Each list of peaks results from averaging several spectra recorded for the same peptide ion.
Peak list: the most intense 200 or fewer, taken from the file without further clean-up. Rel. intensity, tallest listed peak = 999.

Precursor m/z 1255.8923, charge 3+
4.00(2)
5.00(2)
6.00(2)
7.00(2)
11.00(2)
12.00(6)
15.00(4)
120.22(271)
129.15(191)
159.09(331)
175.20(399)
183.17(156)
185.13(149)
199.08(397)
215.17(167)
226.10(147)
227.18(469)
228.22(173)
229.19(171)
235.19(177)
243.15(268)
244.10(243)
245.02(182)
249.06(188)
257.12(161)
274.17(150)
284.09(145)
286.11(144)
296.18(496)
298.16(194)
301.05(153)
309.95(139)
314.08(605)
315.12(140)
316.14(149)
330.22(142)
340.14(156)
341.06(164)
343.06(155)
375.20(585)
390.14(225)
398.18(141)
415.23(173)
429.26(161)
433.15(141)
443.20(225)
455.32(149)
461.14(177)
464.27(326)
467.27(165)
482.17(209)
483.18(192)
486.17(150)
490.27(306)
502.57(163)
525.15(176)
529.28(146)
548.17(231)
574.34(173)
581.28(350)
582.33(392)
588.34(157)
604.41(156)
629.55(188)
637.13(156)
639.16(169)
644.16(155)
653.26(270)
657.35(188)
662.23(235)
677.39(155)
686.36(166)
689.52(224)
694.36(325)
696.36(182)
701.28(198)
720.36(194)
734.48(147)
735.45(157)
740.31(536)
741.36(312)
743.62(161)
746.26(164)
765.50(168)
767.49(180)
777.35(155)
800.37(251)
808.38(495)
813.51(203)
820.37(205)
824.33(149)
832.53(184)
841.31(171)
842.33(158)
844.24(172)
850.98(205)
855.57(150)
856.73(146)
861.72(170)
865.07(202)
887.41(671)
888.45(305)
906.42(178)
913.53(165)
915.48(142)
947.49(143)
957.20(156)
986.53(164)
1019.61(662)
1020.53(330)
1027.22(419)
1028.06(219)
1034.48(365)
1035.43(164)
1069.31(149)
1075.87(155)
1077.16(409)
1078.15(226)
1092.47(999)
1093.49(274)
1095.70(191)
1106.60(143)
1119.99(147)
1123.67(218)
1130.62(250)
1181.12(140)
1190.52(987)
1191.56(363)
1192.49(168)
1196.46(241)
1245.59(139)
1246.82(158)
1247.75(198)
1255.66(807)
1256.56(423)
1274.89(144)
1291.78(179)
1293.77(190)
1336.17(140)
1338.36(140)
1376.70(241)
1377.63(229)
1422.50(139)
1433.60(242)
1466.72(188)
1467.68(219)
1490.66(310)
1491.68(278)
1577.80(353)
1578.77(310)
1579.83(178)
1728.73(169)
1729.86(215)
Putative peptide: TM[Oxidation]M[Oxidation]EGWHPQQIDELPESFSGGWVGFFSYDTVR
Match confidence: strong, 95%
Formula: C170H237N41O53S2
Calculated monoisotopic mass: 3764.6552 Da
Intensity explained: 32%
Bonds covered: 22 of 31
Explained peaks:
159.09: imm W
175.20: y1
249.06: b2
257.12: y2-NH3
274.17: y2
375.20: y3
490.27: y4
525.15: b4
582.33: b5
653.26: y5
686.36: b11 2+
740.31: y6
741.36: y6 isotope
808.38: b13 2+
865.07: b14 2+
887.41: y7
888.45: y7 isotope
906.42: y16 2+
913.53: b15 2+
1019.61: y18 2+
1034.48: y8
1035.43: y8 isotope
1190.52: y10
1191.56: y10 isotope
1338.36: b23 2+
1376.70: y11
1377.63: y11 isotope
1433.60: y12
1490.66: y13
1491.68: y13 isotope
1577.80: y14
1578.77: y14 isotope
1728.73: b14
1729.86: b14 isotope

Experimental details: The sample was sourced from Zea mays. Method used for fragmentation: HCD. Fragments were measured at unit resolution, so match them within 0.5 m/z.